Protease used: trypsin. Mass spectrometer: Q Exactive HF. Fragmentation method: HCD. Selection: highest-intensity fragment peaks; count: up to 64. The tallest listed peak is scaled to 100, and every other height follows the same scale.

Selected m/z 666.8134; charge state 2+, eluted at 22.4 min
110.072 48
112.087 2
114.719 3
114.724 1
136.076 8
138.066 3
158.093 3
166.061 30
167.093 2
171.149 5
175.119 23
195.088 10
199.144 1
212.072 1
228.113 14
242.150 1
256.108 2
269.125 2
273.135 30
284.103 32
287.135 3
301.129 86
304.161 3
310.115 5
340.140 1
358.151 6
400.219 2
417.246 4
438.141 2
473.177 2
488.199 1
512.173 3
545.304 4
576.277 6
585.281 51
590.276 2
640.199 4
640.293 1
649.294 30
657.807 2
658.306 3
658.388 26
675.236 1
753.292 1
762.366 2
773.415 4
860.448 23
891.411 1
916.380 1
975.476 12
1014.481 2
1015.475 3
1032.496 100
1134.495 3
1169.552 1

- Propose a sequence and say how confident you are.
  YHGDSDLQLER
Confidence: almost certain
Lower-ranked matches: none found

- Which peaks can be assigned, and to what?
  Imm-H (110.072); Imm-R-NH3 (112.087); Imm-Y (136.076); y(1)-NH3 (158.093); internal HG-CO (167.093); y(1) (175.119); internal HG (195.088); internal LQ (242.150); a(2) (273.135); y(2)-NH3 (287.135); b(2) (301.129); y(2) (304.161); internal HGD (310.115); b(3)-H2O (340.140); b(3) (358.151); y(3)-NH3 (400.219); y(3) (417.246); b(4) (473.177); y(4) (545.304); y(10)-H2O 2+ (576.277); y(10) 2+ (585.281); precursor-H2O 2+ (657.807); precursor-NH3 2+ (658.306); y(5) (658.388); b(6) (675.236); y(6) (773.415); y(7) (860.448); b(8) (916.380); y(8) (975.476); y(9)-H2O (1014.481); y(9)-NH3 (1015.475); y(9) (1032.496); y(10) (1169.552)

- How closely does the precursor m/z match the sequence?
  Calculated m/z 666.8126 implies an error of +1.2 ppm.